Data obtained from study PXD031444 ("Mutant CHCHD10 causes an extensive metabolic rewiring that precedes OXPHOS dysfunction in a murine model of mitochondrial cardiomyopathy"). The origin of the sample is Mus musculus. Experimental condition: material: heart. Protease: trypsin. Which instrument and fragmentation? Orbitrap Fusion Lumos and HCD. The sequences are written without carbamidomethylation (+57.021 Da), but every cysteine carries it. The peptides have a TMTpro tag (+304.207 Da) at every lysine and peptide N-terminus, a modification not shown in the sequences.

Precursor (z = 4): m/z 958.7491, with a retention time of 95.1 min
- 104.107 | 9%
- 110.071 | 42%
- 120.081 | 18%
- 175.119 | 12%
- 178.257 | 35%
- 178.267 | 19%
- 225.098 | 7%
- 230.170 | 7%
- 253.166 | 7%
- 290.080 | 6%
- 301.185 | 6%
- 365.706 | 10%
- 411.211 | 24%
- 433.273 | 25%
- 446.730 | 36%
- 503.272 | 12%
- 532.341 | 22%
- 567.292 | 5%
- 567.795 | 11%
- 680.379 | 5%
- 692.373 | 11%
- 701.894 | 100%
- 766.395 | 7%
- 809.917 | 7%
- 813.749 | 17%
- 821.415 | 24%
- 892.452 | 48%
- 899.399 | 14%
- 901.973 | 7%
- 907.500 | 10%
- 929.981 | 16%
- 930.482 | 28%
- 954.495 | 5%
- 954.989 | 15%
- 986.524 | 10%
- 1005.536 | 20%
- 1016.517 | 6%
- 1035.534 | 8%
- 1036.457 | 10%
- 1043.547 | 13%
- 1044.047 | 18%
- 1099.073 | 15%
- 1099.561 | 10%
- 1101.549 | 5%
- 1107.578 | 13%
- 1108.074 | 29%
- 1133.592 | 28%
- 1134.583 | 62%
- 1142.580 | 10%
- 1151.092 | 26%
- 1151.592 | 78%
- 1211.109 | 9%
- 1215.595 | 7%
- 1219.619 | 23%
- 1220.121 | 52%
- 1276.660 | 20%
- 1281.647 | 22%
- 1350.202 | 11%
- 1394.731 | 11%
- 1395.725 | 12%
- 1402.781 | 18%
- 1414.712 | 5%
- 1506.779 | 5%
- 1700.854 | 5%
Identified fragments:
175.119: y1+ +R
567.292: y4+ +YQT
680.379: y5+ +I
907.500: y7+ +NI
1133.592: y9+ +PE
1402.781: y11+ +IR
701.894: y11++
929.981: y15++
986.524: y16++ +I
1043.547: y17++ +N
1107.578: y18++ +Q
1151.092: y19++ +S
1219.619: y20++ +H
433.273: b1+ +Q
532.341: b2+ +V
692.373: b3+ +C
821.415: b4+ +E
892.452: b5+ +A
1005.536: b6+ +L
1134.583: b7+ +E
1281.647: b8+ +F
1394.731: b9+ +L
766.395: b10++ +H
809.917: b11++ +S
1215.595: b18++
1142.580: y19-NH3++
1211.109: y20-NH3++
954.495: precursor-NH3++++
225.098: internal-HS
290.080: internal-CE
110.071: imm H
120.081: imm F
930.482: y15++ M+1
1044.047: y17++ M+1
1108.074: y18++ M+1
1220.121: y20++ M+1
1395.725: b9+ M+1
Possible peptides:
1. QVCEALEFLHSQNIGHFDIRPENIIYQTR: near certain
Mods: only the fixed ones
Theoretical neutral mass: 3830.9487 Da
Share of listed intensity explained: 66%
Backbone bonds with an ion: 20 of 28
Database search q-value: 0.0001
Protein's organism: Mus musculus